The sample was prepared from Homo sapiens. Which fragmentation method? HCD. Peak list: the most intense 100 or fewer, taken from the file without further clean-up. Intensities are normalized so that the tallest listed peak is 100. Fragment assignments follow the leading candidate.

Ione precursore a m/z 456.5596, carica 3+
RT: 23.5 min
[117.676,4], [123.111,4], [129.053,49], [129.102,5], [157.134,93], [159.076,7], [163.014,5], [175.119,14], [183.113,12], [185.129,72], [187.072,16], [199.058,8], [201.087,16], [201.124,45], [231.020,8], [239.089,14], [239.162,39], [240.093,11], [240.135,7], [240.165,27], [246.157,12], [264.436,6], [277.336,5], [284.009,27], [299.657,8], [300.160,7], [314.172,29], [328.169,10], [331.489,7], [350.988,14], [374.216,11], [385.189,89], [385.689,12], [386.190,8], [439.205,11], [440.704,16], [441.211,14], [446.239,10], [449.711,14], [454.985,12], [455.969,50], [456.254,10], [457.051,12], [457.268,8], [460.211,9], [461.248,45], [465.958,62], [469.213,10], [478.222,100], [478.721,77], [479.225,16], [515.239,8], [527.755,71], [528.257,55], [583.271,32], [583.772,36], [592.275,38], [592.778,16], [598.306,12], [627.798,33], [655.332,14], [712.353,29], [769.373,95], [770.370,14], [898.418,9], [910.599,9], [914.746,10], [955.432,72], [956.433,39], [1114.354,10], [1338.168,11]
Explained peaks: 175.12 y1, 246.16 y2, 374.22 y3, 461.25 y4, 598.31 y5, 299.66 y5²⁺, 655.33 y6, 328.17 y6²⁺, 712.35 y7, 769.37 y8, 385.19 y8²⁺, 898.42 y9, 449.71 y9²⁺, 955.43 y10, 478.22 y10²⁺, 527.76 y11²⁺, 592.28 y12²⁺, 627.80 y13²⁺, 185.13 b2, 314.17 b3, 440.70 y9-H2O²⁺, 469.21 y10-H2O²⁺, 583.27 y12-H2O²⁺, 157.13 a2, 159.08 int. GE-CO, 187.07 int. GE, 201.09 int. AE, 385.69 y8²⁺ 13C, 386.19 y8²⁺ 13C2, 478.72 y10²⁺ 13C, 479.23 y10²⁺ 13C2, 528.26 y11²⁺ 13C, 583.77 y12-H2O²⁺ 13C, 592.78 y12²⁺ 13C, 770.37 y8 13C, 956.43 y10 13C
First choice: LAEVGEGGGHSQAR
Estimated probability: 99%
Molecular formula: C55H90N20O21
Explained intensity: 69%
Protein match: 182 kDa tankyrase-1-binding protein (TNKS1BP1, Q9C0C2)
Location: 1238-1251
Organism: Homo sapiens
Measured neutral mass: 1366.657 Da
Order not shown by the fragments: none